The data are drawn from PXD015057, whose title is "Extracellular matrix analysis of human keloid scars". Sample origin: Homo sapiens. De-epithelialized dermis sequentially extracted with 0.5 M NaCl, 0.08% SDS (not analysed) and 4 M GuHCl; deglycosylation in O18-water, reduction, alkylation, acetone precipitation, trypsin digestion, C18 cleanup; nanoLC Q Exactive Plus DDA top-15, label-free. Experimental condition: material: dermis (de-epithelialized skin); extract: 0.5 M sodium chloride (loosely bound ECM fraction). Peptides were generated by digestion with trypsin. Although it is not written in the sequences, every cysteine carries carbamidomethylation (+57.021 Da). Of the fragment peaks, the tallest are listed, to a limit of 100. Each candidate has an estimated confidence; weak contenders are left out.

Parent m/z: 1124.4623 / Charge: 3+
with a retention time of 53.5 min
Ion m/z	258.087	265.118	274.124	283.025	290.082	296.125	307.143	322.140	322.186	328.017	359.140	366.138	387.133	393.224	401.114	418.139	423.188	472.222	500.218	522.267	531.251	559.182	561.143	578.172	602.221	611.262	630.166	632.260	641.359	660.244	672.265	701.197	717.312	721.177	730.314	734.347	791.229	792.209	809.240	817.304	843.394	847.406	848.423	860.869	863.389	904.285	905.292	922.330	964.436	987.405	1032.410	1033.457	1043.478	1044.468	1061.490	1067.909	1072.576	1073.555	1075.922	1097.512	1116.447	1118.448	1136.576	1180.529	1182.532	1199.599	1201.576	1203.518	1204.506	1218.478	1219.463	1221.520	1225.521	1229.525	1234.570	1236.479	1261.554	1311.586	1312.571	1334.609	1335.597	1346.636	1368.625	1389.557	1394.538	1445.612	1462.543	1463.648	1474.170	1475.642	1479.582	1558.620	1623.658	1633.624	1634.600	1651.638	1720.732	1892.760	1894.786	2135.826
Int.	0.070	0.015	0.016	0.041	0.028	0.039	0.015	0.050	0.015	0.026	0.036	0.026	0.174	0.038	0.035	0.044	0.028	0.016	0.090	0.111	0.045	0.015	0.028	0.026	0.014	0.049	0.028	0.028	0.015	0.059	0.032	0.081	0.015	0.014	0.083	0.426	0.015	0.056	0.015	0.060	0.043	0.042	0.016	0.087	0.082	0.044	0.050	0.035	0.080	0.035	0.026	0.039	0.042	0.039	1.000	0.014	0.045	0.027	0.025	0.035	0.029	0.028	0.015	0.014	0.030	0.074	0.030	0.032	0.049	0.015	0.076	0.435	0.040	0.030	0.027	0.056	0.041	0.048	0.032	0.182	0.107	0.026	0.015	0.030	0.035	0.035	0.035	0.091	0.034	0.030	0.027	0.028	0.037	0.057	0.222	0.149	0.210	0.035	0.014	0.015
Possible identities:
1. QECCCALKGEGWGDPCELCPTEPDEAFR (high, 90%)
PTMs: only the fixed ones | Elemental formula: C138H207N39O50S5 | Calculated mass: 3370.3458 Da | Precursor error: +5.7 ppm | Cleavages seen: 18 of 27 | Species: Homo sapiens | Precursor neutral mass: 3370.365 Da | Stretches of unproven order: Q1-C3, C5-A6, K8-E10, G11-W12, G13-D14, P23-D24, F27-R28
Annotation:
* 322.186 = y2
* 393.224 = y3
* 522.267 = y4
* 734.347 = y6
* 863.389 = y7
* 964.436 = y8
* 1061.490 = y9
* 531.251 = y9 2+
* 1221.520 = y10
* 611.262 = y10 2+
* 1334.609 = y11
* 1463.648 = y12
* 1623.658 = y13
* 1720.732 = y14
* 860.869 = y14 2+
* 1892.760 = y16
* 1225.521 = y21 2+
* 418.139 = b3
* 578.172 = b4
* 809.240 = b6
* 922.330 = b7
* 1236.479 = b10
* 1479.582 = b12
* 1651.638 = b14
* 1075.922 = b18 2+
* 717.312 = y6-NH3
* 423.188 = y7-H2O 2+
* 1043.478 = y9-H2O
* 1044.468 = y9-NH3
* 1203.518 = y10-H2O
* 1204.506 = y10-NH3
* 401.114 = b3-NH3
* 561.143 = b4-NH3
* 721.177 = b5-NH3
* 791.229 = b6-H2O
* 792.209 = b6-NH3
* 905.292 = b7-NH3
* 1032.410 = b8-H2O
* 1218.478 = b10-H2O
* 1219.463 = b10-NH3
* 1462.543 = b12-NH3
* 1633.624 = b14-H2O
* 1634.600 = b14-NH3
* 817.304 = b14-H2O 2+
* 1118.448 = precursor-H2O 3+
* 274.124 = int. LC
* 290.082 = int. EC
* 359.140 = int. CPT
* 387.133 = int. PCE
* 472.222 = int. LCPT
* 500.218 = int. PCEL
* 660.244 = int. PCELC